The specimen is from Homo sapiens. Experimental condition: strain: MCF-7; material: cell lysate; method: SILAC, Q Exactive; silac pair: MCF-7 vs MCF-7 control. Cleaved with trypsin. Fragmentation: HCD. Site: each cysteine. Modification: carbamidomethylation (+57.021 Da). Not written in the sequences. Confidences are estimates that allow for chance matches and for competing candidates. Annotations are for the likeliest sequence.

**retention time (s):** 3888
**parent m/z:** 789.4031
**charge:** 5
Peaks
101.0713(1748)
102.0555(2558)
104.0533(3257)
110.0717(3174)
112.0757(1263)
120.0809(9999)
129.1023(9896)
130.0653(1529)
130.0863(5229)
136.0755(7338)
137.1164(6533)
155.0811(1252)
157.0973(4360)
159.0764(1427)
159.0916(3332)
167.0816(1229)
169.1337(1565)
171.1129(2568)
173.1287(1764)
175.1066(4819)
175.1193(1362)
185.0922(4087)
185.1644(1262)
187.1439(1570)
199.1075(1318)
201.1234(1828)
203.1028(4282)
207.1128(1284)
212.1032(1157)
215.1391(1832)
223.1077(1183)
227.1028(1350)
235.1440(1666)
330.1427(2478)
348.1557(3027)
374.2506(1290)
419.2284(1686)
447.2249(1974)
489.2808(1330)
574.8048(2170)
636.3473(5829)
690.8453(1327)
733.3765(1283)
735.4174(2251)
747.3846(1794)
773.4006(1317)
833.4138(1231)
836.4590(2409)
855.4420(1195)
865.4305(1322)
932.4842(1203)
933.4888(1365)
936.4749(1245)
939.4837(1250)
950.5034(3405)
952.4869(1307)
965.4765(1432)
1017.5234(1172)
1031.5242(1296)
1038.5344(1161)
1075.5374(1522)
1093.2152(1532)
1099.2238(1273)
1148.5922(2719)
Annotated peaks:
101.0713,immonium Q
102.0555,immonium E
104.0533,immonium M
120.0809,immonium F
136.0755,immonium Y
175.1066,a2
175.1193,y1
185.0922,b2-18
203.1028,b2
330.1427,int PSY-18
348.1557,int PSY
374.2506,y3
419.2284,int VAFT
447.2249,int PSYV
489.2808,y4
574.8048,y10^2
636.3473,y5
735.4174,y6
773.4006,y14-18^2
836.4590,y7
932.4842,y8-18
933.4888,y8-17
950.5034,y8
1038.5344,y19^2
1148.5922,y10
ID: TTPSYVAFTDTERLIGDAAKNQVAMNPTNTVFDAKR [fairly high]
Mods: none
Elemental formula: C171H272N48O57S
Calculated mass: 3941.9582 Da
Precursor error: +5.3 ppm
Explained intensity: 48%
Cleavages seen: 10 of 35
From protein: Heat shock cognate 71 kDa protein (HSPA8, P11142)
Protein's organism: Homo sapiens
Residues the ladder does not order: P3-D17, A18-N26, P27-T28, A34-K35